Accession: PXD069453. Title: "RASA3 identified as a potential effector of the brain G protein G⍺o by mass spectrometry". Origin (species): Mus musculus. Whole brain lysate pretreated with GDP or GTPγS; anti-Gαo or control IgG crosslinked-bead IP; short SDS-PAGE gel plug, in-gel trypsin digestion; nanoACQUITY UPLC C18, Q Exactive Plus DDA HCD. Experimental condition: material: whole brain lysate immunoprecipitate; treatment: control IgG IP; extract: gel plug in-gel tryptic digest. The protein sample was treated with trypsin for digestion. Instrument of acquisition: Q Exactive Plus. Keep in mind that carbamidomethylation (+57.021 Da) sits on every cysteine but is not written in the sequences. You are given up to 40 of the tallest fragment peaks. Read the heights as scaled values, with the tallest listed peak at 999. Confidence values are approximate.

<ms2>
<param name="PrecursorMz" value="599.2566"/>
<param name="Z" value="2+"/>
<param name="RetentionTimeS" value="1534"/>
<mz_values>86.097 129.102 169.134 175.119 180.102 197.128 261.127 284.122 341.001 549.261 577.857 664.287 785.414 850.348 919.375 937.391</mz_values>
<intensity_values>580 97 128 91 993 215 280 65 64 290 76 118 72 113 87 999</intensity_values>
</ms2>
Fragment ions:
86.097: immonium L/I
175.119: y1
197.128: b2-CH4SO
261.127: b2
549.261: y5
664.287: y6
850.348: y8
919.375: y9-H2O
937.391: y9
Best hit: LM[+15.9949]SGEDGTSER
Assignment confidence: 99%
Mods: oxidation on M2; Chemical formula: C45H76N14O22S; Theoretical neutral mass: 1196.4979 Da; Bond coverage: 5 of 10; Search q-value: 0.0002; From protein: LIM and calponin homology domains-containing protein 1 (Limch1, Q3UH68); Residues: 395-405; Neutral mass: 1196.499 Da